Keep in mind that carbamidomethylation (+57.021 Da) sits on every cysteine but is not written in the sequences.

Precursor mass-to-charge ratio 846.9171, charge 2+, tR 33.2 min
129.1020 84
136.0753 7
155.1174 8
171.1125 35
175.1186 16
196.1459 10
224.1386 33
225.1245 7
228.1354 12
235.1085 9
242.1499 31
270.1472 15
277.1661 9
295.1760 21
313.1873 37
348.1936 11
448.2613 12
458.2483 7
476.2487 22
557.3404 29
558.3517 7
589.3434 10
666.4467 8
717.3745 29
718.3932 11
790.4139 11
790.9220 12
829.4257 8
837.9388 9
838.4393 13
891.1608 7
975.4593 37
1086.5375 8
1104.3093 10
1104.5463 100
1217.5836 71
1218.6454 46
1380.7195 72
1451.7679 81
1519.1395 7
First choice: (+42.01)-AKAYLEEECPATLR, 99%
Mods: acetylation on the N-terminus
Theoretical neutral mass: 1691.8189 Da
Matched intensity: 39%
Bonds covered: 8 of 13
Protein: Zinc-alpha-2-glycoprotein (AZGP1, P25311)
Taxon: Homo sapiens
Order not shown by the fragments: A1-K2, P10-L13
Fragment ions:
y(1): 175.1186
y(5): 557.3404
y(6): 717.3745
y(8): 975.4593
y(10): 1217.5836
b(2): 242.1499
b(3): 313.1873
b(4): 476.2487
b(5): 589.3434
b(2)-H2O: 224.1386
b(2)-NH3: 225.1245
b(3)-H2O: 295.1760
b(4)-H2O: 458.2483
int PAT: 270.1472
int AYL: 348.1936
imm(Y): 136.0753

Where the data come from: The biological source of the sample is Homo sapiens. Digestion enzyme: trypsin. Precursor fragmentation: HCD.